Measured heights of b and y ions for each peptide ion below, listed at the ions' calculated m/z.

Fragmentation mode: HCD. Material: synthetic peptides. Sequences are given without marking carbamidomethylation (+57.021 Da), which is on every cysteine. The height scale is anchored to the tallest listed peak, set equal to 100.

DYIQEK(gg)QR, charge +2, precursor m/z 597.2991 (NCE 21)
175.119[11] (y1)
279.098[61] (b2)
303.178[14] (y2)
392.182[36] (b3)
401.712[13] (y5(2+))
458.254[81] (y6(2+))
520.240[10] (b4)
539.786[18] (y7(2+))
545.315[27] (y3)
649.283[11] (b5)
674.358[55] (y4)
802.417[100] (y5)
891.421[8] (b6)
915.501[23] (y6)
1019.479[7] (b7)

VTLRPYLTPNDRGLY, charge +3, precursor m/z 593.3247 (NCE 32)
182.081[19] (y1)
201.123[2] (b2)
284.184[20] (b5(2+))
295.165[2] (y2)
365.716[3] (b6(2+))
417.709[62] (y7(2+))
422.258[5] (b7(2+))
468.233[12] (y8(2+))
470.309[50] (b4)
472.782[18] (b8(2+))
508.288[7] (y4)
567.361[1] (b5)
623.315[5] (y5)
730.425[83] (b6)
737.358[16] (y6)
742.404[3] (b13(2+))
798.946[6] (b14(2+))
834.410[100] (y7)
843.509[32] (b7)
935.458[22] (y8)
944.556[12] (b8)
1048.542[4] (y9)

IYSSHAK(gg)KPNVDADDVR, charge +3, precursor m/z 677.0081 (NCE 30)
175.119[8] (y1)
274.187[100] (y2)
277.155[16] (b2)
364.187[4] (b3)
389.214[5] (y3)
500.738[6] (y9(2+))
575.278[10] (y5)
588.278[5] (b5)
659.315[10] (b6)
685.855[6] (y11(2+))
690.305[17] (y6)
721.373[21] (y12(2+))
789.374[10] (y7)
789.903[20] (y13(2+))
833.419[12] (y14(2+))
876.935[54] (y15(2+))
878.418[49] (b15(2+))
901.453[8] (b7)
903.417[6] (y8)
958.466[14] (y16(2+))
1000.469[28] (y9)
1029.548[9] (b8)

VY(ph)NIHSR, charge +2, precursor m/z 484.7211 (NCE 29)
175.119[48] (y1)
262.151[67] (y2)
313.672[12] (y5(2+))
343.105[56] (b2)
399.210[100] (y3)
435.187[69] (y6(2+))
457.148[71] (b3)
512.294[36] (y4)
570.232[11] (b4)
626.337[99] (y5)
707.291[11] (b5)
869.367[79] (y6)

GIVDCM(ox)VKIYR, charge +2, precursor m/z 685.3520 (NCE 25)
171.113[28] (b2)
175.119[21] (y1)
270.181[11] (b3)
338.182[27] (y2)
385.208[5] (b4)
451.266[29] (y3)
493.252[50] (y7(2+))
545.239[3] (b5)
550.765[52] (y8(2+))
579.361[21] (y4)
600.299[100] (y9(2+))
656.841[7] (y10(2+))
678.430[10] (y5)
692.274[5] (b6)
791.343[10] (b7)
825.465[8] (y6)
919.438[5] (b8)
985.496[17] (y7)
1032.522[11] (b9)
1100.523[43] (y8)
1195.585[5] (b10)
1199.591[20] (y9)

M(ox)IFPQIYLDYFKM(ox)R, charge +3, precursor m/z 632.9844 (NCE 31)
175.119[5] (y1)
261.127[40] (b2)
322.154[4] (y2)
380.694[7] (y5(2+))
408.195[42] (b3)
438.208[3] (y6(2+))
450.249[6] (y3)
494.750[5] (y7(2+))
576.281[8] (y8(2+))
597.318[8] (y4)
632.823[13] (y9(2+))
696.853[11] (y10(2+))
745.379[100] (y11(2+))
746.391[44] (b6)
760.381[15] (y5)
788.399[3] (b12(2+))
818.913[47] (y12(2+))
875.408[24] (y6)
909.454[2] (b7)
988.492[16] (y7)
1151.555[24] (y8)
1264.639[14] (y9)
1392.698[4] (y10)

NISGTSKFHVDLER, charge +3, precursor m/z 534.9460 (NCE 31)
175.119[5] (y1)
228.134[11] (b2)
304.162[2] (y2)
315.166[1] (b3)
384.704[3] (y6(2+))
417.246[10] (y3)
458.238[2] (y7(2+))
522.285[4] (y8(2+))
532.273[9] (y4)
565.801[7] (y9(2+))
616.325[5] (y10(2+))
631.341[10] (y5)
644.836[15] (y11(2+))
688.362[100] (b7)
744.894[2] (y13(2+))
768.400[18] (y6)
915.468[20] (y7)
1043.563[2] (y8)
1130.595[1] (y9)